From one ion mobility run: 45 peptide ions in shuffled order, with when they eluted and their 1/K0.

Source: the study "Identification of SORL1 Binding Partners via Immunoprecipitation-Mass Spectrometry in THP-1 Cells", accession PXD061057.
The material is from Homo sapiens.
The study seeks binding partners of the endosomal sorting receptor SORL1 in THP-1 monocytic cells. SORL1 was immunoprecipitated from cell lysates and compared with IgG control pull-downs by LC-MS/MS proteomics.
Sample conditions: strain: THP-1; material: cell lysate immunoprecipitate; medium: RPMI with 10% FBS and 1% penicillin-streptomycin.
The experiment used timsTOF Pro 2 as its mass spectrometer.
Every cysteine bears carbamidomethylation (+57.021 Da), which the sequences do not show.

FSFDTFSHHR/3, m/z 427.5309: 31.3 min, 1/K0 0.717
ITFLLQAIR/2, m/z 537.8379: 57.3 min, 1/K0 0.859
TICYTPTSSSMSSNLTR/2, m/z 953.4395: 38.2 min, 1/K0 1.101
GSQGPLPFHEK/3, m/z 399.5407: 23.7 min, 1/K0 0.676
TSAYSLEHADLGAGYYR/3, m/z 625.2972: 40.2 min, 1/K0 0.900
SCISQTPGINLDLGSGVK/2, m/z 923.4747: 50.0 min, 1/K0 1.101
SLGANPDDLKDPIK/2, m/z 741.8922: 35.3 min, 1/K0 0.982
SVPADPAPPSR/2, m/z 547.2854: 21.0 min, 1/K0 0.818
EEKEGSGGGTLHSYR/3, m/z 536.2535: 11.8 min, 1/K0 0.828
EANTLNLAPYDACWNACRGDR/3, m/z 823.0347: 46.9 min, 1/K0 0.916
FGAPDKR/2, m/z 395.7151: 10.0 min, 1/K0 0.742
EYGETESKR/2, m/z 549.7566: 2.5 min, 1/K0 0.861
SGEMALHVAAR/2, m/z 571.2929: 22.5 min, 1/K0 0.902
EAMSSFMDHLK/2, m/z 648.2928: 40.4 min, 1/K0 0.940
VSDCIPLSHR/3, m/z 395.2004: 23.3 min, 1/K0 0.705
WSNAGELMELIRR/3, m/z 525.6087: 54.1 min, 1/K0 0.834
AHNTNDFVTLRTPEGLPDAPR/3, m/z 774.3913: 43.1 min, 1/K0 0.942
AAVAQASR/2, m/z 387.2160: 1.8 min, 1/K0 0.727
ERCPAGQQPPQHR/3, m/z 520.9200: 3.0 min, 1/K0 0.749
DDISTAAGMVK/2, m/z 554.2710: 35.9 min, 1/K0 0.864
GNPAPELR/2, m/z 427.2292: 18.3 min, 1/K0 0.750
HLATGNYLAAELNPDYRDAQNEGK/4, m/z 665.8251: 40.8 min, 1/K0 0.920
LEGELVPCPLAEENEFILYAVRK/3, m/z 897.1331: 65.7 min, 1/K0 1.005
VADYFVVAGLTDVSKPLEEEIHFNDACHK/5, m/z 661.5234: 64.4 min, 1/K0 0.888
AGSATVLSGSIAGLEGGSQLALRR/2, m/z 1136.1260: 52.9 min, 1/K0 1.403
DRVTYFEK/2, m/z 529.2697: 21.3 min, 1/K0 0.854
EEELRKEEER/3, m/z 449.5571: 9.6 min, 1/K0 0.737
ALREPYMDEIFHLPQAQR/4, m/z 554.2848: 52.6 min, 1/K0 0.842
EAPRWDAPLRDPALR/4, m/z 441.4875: 39.7 min, 1/K0 0.767
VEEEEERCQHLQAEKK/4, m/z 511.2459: 12.3 min, 1/K0 0.763
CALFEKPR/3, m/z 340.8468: 20.8 min, 1/K0 0.697
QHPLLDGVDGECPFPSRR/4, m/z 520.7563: 38.1 min, 1/K0 0.790
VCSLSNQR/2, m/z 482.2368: 11.7 min, 1/K0 0.798
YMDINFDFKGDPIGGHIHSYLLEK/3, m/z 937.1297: 58.8 min, 1/K0 1.005
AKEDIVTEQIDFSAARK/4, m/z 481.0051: 36.0 min, 1/K0 0.766
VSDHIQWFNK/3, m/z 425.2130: 33.7 min, 1/K0 0.739
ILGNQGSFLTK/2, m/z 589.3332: 37.5 min, 1/K0 0.876
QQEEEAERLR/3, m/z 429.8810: 13.8 min, 1/K0 0.738
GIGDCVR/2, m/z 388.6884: 17.1 min, 1/K0 0.727
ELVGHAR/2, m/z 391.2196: 2.9 min, 1/K0 0.754
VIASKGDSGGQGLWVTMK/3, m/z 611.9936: 38.4 min, 1/K0 0.894
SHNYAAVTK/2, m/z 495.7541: 5.5 min, 1/K0 0.797
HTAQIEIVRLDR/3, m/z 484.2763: 30.1 min, 1/K0 0.797
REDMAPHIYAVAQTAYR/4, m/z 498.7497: 37.3 min, 1/K0 0.821
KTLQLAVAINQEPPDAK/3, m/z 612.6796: 39.0 min, 1/K0 0.804